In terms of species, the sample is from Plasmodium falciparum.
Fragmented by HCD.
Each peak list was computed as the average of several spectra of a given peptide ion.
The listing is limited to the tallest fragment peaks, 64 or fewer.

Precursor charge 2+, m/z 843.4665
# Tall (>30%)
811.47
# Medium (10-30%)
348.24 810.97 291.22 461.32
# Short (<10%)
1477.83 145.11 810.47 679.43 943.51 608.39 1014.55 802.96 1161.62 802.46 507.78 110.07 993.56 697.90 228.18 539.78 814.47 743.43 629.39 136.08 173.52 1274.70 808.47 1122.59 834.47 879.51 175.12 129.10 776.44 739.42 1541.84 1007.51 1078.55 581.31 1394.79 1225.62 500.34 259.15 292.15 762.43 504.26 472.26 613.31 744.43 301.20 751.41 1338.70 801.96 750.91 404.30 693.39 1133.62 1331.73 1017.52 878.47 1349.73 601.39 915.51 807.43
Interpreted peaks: 291.22 (y1 +K[iTRAQ4plex]), 348.24 (y2 +G), 461.32 (y3 +L), 608.39 (y4 +F), 679.43 (y5 +A), 808.47 (y6 +E), 879.51 (y7 +A), 993.56 (y8 +N), 1122.59 (y9 +E), 1394.79 (y10 +K[iTRAQ4plex]), 697.90 (y10++), 292.15 (b1 +[iTRAQ4plex]-M[Oxidation]), 693.39 (b3 +K[iTRAQ4plex]E), 807.43 (b4 +N), 878.47 (b5 +A), 1007.51 (b6 +E), 504.26 (b6++), 1078.55 (b7 +A), 539.78 (b7++), 1225.62 (b8 +F), 613.31 (b8++), 1338.70 (b9 +L), 500.34 (b2-CH4SO), 629.39 (b3-CH4SO), 743.43 (b4-CH4SO), 814.47 (b5-CH4SO), 943.51 (b6-CH4SO), 1014.55 (b7-CH4SO), 1161.62 (b8-CH4SO), 1274.70 (b9-CH4SO), 1331.73 (b10-CH4SO), 811.47 (parent-CH4SO++), 834.47 (parent-H2O++), 145.11 (cleaved tag), 744.43 (b4-CH4SO M+1)
Proposed sequence: [iTRAQ4plex]-M[Oxidation]K[iTRAQ4plex]ENAEAFLGK[iTRAQ4plex]
Match confidence: 0.99
Mods: an iTRAQ 4-plex tag on the N-terminus, oxidation on M1, an iTRAQ 4-plex tag on K2 and an iTRAQ 4-plex tag on K11
Molecular formula: C66[13C]9H124N17[15N]3O21S
Calculated monoisotopic mass: 1684.9184 Da
Bond coverage: 10 of 10
Order not shown by the fragments: none